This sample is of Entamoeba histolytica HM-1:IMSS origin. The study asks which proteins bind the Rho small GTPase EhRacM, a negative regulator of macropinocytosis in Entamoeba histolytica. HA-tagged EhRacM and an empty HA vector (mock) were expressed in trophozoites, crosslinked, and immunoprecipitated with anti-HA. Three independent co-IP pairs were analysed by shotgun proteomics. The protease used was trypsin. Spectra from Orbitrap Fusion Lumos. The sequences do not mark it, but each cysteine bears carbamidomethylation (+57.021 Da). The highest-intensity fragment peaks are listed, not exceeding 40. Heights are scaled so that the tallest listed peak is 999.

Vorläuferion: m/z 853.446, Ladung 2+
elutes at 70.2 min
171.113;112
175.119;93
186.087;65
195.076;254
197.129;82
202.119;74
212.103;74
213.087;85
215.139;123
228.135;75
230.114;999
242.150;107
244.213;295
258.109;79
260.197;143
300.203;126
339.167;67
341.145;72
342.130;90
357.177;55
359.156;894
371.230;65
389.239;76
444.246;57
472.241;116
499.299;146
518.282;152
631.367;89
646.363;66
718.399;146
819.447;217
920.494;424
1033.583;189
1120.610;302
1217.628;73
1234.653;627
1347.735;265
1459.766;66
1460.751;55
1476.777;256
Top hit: TQEINSLTTSIEELK
Match confidence: 0.99
Modifications: none
Theoretical neutral mass: 1704.8782 Da
Share of listed intensity explained: 82%
From protein: Viral A-type inclusion protein repeat, putative (EHI_072050, C4M610)
Residues whose order the peaks leave open: T1-Q2, L14-K15
Identified fragments:
- b2, 230.11
- b3, 359.16
- y11, 1234.65
- y8, 920.49
- y10, 1120.61
- y12, 1347.74
- y13, 1476.78
- y7, 819.45
- y9, 1033.58
- y4, 518.28
- y6, 718.40
- y2, 260.20
- int(LT), 215.14
- b4, 472.24
- b3-17, 342.13
- y5, 631.37
- b2-17, 213.09
- int(LT-18), 197.13
- int(QE), 258.11
- y3, 389.24
- int(IN), 228.14
- a2, 202.12
- b2-18, 212.10
- y11-17, 1217.63
- b3-18, 341.15
- int(EIN-18), 339.17
- y13-17, 1459.77
- y3-18, 371.23
- a4, 444.25
- int(EIN), 357.18